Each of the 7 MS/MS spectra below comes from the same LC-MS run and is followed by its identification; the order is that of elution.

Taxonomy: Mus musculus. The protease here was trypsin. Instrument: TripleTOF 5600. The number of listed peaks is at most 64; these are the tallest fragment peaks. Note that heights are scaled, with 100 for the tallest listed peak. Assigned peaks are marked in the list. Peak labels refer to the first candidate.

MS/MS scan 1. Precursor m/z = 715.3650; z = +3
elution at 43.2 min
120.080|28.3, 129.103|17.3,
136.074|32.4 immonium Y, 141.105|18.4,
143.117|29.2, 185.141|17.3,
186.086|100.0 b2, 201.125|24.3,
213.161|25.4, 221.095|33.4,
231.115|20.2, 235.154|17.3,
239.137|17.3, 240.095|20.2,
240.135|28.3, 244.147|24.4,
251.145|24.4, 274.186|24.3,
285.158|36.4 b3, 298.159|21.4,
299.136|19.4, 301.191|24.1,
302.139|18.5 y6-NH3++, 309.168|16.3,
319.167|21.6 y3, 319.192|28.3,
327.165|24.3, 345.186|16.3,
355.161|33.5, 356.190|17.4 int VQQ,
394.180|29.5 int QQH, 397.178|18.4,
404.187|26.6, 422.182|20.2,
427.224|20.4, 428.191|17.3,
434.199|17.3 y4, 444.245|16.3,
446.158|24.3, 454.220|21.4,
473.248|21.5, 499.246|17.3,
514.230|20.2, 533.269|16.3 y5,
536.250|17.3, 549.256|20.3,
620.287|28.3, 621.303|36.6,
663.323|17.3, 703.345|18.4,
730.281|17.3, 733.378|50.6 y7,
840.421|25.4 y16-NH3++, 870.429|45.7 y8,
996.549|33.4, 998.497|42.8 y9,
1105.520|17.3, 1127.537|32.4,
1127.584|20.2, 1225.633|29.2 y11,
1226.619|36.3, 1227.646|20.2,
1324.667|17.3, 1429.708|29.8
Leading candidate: ANVYGDSIVVQQHISVDGSR
Probability: 90%
Modified residues: none
Molecular formula: C91H146N28O32
Intensity explained: 30%
Bond coverage: 9 of 19

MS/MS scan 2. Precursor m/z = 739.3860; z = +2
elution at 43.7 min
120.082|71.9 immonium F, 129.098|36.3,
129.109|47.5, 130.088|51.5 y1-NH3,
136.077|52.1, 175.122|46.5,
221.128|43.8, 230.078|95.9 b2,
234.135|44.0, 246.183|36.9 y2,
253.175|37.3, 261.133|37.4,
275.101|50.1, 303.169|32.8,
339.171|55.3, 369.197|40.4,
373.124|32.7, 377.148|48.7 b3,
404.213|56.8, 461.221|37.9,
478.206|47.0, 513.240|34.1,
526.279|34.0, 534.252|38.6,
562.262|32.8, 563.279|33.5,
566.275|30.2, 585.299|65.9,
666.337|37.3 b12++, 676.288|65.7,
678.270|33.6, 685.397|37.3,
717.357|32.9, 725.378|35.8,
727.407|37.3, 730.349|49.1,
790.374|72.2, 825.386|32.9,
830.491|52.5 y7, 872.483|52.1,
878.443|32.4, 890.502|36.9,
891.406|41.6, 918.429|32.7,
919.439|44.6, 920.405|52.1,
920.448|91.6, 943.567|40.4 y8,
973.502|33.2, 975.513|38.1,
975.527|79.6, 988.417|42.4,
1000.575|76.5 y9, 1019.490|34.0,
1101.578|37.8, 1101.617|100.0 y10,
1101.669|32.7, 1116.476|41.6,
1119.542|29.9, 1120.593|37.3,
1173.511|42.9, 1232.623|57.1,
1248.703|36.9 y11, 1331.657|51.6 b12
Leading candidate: DNFTGLALRDEVK
Probability: 99%
Modified residues: none
Molecular formula: C64H104N18O22
Intensity explained: 24%
Bond coverage: 7 of 12

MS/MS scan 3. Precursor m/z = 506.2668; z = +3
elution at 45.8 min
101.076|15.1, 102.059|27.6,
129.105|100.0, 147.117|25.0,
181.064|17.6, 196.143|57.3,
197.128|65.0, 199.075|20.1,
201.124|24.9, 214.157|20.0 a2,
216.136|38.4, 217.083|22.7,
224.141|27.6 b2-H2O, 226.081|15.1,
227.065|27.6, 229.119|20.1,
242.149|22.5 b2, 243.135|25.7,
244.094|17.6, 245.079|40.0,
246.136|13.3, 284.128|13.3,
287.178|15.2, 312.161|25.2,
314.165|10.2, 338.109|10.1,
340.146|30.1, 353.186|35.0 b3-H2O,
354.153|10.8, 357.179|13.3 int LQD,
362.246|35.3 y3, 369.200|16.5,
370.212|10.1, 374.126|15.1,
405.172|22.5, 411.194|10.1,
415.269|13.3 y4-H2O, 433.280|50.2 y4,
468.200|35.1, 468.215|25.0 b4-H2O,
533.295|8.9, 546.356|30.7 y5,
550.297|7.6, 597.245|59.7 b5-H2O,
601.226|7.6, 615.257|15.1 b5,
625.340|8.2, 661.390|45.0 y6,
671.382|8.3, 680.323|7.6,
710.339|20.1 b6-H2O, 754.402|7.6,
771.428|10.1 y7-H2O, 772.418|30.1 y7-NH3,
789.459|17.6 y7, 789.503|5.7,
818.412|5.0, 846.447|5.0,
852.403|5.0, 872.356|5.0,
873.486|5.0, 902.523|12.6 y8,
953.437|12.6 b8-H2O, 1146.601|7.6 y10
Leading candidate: QLEDELQDLASKK
Probability: 99%
Modified residues: none
Molecular formula: C64H109N17O25
Intensity explained: 36%
Bond coverage: 8 of 12

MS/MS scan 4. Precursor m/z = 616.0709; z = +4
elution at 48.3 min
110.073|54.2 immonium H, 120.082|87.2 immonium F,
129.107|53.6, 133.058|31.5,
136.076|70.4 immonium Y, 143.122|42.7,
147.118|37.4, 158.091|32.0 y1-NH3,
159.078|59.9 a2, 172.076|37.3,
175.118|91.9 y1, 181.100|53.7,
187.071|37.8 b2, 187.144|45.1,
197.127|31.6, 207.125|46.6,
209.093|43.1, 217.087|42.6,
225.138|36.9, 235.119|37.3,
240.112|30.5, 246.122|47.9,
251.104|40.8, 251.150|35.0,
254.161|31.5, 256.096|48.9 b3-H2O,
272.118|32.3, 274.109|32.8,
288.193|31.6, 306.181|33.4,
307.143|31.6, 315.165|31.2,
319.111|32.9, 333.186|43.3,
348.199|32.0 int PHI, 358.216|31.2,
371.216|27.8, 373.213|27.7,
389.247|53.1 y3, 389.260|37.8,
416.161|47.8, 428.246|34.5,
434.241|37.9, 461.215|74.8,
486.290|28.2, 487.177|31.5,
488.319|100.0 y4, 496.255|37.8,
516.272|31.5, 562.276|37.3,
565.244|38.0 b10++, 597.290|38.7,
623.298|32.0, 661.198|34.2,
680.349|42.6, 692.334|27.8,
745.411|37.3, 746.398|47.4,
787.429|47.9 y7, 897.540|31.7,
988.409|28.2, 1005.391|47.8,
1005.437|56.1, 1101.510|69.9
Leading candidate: DASEYSKNPHIVSFVGNQVTIR
Probability: 90%
Modified residues: none
Molecular formula: C108H169N31O35
Intensity explained: 28%
Bond coverage: 6 of 21

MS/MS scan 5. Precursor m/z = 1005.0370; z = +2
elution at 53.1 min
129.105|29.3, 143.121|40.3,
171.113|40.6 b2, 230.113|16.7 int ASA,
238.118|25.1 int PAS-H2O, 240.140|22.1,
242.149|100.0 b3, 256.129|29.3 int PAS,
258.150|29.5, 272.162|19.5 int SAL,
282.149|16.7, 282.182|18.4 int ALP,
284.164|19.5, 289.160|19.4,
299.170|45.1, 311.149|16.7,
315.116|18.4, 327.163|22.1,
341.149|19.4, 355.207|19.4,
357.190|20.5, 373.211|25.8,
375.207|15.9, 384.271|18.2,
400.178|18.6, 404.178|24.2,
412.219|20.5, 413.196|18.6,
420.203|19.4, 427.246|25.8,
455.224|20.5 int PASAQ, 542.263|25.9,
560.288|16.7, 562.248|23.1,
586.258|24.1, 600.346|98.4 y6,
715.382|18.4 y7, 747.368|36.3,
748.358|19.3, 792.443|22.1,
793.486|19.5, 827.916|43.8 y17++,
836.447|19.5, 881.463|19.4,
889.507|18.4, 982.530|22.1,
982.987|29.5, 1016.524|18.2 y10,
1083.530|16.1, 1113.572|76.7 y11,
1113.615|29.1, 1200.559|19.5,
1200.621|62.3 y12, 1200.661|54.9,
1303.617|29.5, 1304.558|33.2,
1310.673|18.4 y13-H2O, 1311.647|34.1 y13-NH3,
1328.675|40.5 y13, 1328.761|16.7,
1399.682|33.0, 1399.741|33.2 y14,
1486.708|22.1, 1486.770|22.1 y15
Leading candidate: GLALPASAQSPSTLDSALGPR
Probability: 99%
Modified residues: none
Molecular formula: C86H145N25O30
Intensity explained: 41%
Bond coverage: 11 of 20

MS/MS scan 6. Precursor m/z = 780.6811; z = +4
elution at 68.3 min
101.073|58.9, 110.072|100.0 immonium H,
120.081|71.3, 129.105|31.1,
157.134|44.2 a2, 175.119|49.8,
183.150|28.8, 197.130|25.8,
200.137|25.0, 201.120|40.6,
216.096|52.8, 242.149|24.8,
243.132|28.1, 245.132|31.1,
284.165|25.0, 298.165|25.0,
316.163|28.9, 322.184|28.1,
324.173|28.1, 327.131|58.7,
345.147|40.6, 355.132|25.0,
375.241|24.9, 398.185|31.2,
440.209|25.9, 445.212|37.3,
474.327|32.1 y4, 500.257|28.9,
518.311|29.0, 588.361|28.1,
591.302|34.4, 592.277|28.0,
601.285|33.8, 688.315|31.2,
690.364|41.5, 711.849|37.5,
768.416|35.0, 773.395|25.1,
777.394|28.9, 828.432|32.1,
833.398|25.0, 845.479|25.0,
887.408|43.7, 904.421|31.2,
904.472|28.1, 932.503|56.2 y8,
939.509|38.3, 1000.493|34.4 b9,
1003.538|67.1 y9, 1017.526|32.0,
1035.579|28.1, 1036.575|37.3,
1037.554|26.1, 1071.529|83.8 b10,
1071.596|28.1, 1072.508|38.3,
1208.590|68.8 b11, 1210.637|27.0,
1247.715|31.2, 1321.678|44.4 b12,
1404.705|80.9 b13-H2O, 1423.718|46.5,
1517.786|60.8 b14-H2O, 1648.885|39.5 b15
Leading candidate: ALQSDKEVEAHLTLLLQQVASQENTLLK
Probability: 90%
Modified residues: none
Molecular formula: C136H231N37O46
Intensity explained: 29%
Bond coverage: 8 of 27

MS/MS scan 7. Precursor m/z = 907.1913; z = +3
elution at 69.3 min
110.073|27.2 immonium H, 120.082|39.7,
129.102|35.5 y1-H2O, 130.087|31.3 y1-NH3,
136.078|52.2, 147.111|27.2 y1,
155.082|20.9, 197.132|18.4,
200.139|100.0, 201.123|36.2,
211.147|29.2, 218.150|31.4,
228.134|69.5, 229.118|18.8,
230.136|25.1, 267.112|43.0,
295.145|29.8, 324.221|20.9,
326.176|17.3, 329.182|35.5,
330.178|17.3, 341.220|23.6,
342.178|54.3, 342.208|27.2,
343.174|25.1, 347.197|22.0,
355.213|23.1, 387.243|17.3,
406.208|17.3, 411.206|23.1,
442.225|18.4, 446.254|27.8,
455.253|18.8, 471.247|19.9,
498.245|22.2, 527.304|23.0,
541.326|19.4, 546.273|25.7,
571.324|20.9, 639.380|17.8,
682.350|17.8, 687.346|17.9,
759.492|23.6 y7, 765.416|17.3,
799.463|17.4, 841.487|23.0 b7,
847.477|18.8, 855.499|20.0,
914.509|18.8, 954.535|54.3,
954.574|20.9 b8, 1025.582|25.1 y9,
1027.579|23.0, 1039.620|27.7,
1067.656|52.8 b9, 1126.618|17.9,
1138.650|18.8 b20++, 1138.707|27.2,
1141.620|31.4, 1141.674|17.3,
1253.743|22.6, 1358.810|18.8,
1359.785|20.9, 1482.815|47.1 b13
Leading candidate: LVLTREELLANTELVEHITTALIK
Probability: 90%
Modified residues: none
Molecular formula: C122H211N31O38
Intensity explained: 19%
Bond coverage: 8 of 23